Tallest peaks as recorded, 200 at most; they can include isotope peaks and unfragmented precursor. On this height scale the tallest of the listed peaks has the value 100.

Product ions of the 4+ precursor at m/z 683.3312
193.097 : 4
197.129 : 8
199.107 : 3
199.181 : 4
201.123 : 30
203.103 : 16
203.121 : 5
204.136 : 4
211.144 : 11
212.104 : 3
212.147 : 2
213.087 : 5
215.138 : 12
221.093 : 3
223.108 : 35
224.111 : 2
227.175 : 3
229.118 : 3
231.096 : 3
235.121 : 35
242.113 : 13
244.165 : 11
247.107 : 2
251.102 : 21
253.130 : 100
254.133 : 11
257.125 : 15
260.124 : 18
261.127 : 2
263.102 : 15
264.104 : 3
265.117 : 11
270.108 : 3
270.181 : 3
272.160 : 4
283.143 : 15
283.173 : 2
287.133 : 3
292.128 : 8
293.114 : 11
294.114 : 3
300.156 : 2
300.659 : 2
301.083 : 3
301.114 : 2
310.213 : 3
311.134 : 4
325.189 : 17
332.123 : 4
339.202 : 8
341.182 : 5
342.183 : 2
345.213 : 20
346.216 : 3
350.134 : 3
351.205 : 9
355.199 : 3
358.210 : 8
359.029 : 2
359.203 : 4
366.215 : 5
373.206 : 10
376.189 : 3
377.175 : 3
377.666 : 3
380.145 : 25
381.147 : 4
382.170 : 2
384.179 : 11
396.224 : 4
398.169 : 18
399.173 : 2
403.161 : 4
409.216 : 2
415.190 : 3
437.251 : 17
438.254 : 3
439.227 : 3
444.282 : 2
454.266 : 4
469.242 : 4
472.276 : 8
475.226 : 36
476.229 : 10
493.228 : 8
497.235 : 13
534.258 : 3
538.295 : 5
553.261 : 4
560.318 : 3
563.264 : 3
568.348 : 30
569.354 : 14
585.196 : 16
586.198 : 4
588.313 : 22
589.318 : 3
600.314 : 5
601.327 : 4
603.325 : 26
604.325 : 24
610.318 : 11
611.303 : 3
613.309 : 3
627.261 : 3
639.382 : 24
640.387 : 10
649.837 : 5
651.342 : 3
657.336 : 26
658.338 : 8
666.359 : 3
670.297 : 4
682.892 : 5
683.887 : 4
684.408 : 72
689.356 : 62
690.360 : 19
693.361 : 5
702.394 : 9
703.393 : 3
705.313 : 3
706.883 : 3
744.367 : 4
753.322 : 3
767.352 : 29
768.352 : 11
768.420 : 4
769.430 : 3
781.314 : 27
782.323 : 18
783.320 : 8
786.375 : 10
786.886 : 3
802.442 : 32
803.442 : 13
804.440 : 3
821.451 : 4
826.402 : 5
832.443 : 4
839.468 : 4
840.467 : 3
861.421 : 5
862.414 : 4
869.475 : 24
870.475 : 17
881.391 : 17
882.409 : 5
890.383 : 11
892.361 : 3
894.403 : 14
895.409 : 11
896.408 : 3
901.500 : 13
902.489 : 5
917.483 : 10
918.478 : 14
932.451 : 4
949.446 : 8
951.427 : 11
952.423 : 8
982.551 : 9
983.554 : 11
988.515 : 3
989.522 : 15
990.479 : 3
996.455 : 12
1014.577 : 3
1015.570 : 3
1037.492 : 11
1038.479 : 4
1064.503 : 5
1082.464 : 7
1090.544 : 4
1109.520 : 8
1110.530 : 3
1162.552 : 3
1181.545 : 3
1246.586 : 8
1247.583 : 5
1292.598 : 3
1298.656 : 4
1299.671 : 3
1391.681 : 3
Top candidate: TTGIVMDSGDGVTHTVPIYEGYALPH (confidence 0.99)
Modified residues: none
Explained intensity: 23%
Cleavages seen: 12 of 25
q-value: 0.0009
Neutral mass: 2729.296 Da
Cleavage: one end was not made by the enzyme
Order taken from the database: D7-I18, P25-H26
Labelled peaks:
* 203.103 = b(2)
* 235.121 = y(2)-H2O
* 242.113 = b(3)-H2O
* 253.130 = y(2)
* 254.133 = y(2) iso1
* 260.124 = b(3)
* 261.127 = b(3) iso1
* 270.181 = GIV internal
* 272.160 = TGI internal
* 292.128 = GYA internal
* 310.213 = VPI internal
* 332.123 = YEG-H2O internal
* 345.213 = a(4)
* 346.216 = a(4) iso1
* 350.134 = YEG internal
* 355.199 = b(4)-H2O
* 366.215 = y(3)
* 373.206 = b(4)
* 437.251 = y(4)
* 438.254 = y(4) iso1
* 439.227 = VTHT internal
* 444.282 = a(5)
* 454.266 = b(5)-H2O
* 472.276 = b(5)
* 475.226 = y(8)++
* 600.314 = y(5)
* 657.336 = y(6)
* 658.338 = y(6) iso1
* 786.375 = y(7)
* 949.446 = y(8)
* 1037.492 = b(20)++
* 1064.503 = y(20)++

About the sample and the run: Sample species: Mus musculus. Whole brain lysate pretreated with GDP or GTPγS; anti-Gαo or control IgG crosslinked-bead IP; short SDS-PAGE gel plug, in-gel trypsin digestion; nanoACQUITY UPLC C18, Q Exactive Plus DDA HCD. Conditions of this sample: material: whole brain lysate immunoprecipitate; treatment: anti-Gαo IP, GDP; dose: 100 µM nucleotide; extract: gel plug in-gel tryptic digest. Protein cleavage by trypsin. Spectrometer: Q Exactive Plus.